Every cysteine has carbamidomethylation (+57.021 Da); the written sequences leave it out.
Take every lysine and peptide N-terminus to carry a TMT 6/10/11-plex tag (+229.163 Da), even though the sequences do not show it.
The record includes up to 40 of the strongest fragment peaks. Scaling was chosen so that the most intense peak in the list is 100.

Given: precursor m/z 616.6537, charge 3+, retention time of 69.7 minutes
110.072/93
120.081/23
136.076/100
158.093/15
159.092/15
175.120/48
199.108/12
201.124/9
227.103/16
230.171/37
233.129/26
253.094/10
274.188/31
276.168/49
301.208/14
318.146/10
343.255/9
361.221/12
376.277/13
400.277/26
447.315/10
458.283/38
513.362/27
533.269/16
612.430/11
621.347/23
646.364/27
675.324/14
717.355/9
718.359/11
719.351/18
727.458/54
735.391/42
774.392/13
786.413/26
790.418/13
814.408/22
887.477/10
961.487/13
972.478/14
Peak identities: {"175.120": "y1", "276.168": "y2", "675.324": "y5", "774.392": "y6", "887.477": "y7", "343.255": "b1", "458.283": "b2", "621.347": "b3", "735.391": "b4", "961.487": "b6", "158.093": "y1-NH3", "718.359": "b4-NH3", "199.108": "int. PE-CO", "227.103": "int. PE", "253.094": "int. HD", "110.072": "H immonium", "120.081": "F immonium", "136.076": "Y immonium", "230.171": "cleaved tag"}
Matches:
1) IDYNPEIVFHDTR (prob. 0.99)
Monoisotopic mass: 1846.9417 Da
Mass error: -1.3 ppm
Intensity explained: 59%
Bond coverage: 9 of 12
Precursor neutral mass: 1846.939 Da
Order not fixed by the main ion series: P5-E6, F9-D11

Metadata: Sample organism: Drosophila melanogaster. Sample details: extract: iPOND streptavidin pull-down of EdU-labelled nascent chromatin; multiplexed conditions: EdU pulse and thymidine chase replicates. Digestion protease: trypsin. Fragmentation: HCD.